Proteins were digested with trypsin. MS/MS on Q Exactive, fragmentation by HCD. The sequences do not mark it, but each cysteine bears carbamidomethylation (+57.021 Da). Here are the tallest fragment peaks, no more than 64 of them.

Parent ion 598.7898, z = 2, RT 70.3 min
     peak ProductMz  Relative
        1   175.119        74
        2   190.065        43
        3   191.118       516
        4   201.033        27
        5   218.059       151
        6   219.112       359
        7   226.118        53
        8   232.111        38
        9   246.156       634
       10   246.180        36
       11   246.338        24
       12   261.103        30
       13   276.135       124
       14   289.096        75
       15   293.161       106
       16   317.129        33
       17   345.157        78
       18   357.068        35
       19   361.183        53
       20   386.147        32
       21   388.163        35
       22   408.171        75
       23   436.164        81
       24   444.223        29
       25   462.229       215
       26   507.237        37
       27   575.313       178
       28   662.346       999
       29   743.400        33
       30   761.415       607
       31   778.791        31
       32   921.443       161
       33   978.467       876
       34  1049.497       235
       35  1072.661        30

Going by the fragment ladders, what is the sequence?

The precursor at m/z 598.7898 with charge 2+ has a neutral mass of 1195.565 Da.

y series, read from the C-terminus, starting from water plus a proton (19.018):
y1 175.119: +156.101 = R
y2 246.156: +71.037 = A
y3 361.183: +115.027 = D
y4 462.229: +101.046 = T
y5 575.313: +113.084 = L/I
y6 662.346: +87.033 = S
y7 761.415: +99.069 = V
y8 921.443: +160.028 = C(+57.02)
y9 978.467: +57.024 = G
y10 1049.497: +71.030 = A
Beyond the last y ion, up to the whole peptide (MH+): 147.08 = F

Series: b; read from: N-terminus; start: a proton (1.007):
b2 219.112: +218.105 = maybe A + F; order not shown
b3 276.135: +57.023 = G
b4 436.164: +160.029 = C(+57.02)

Matched to FAGCVSITDAR, 1195.566 Da calc. The steps do not tell L from I, so the letters chosen there are not shown by the ladders.

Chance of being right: 99%
Peaks accounted for: 175.119 -> y1+, 190.065 -> int(GC-CO), 191.118 -> a2+, 218.059 -> int(GC), 219.112 -> b2+, 246.156 -> y2+, 276.135 -> b3+, 289.096 -> int(AGC), 317.129 -> int(GCV), 361.183 -> y3+, 388.163 -> int(AGCV), 408.171 -> a4+, 436.164 -> b4+, 444.223 -> y4-H2O+, 462.229 -> y4+, 575.313 -> y5+, 662.346 -> y6+, 743.400 -> y7-H2O+, 761.415 -> y7+, 921.443 -> y8+, 978.467 -> y9+, 1049.497 -> y10+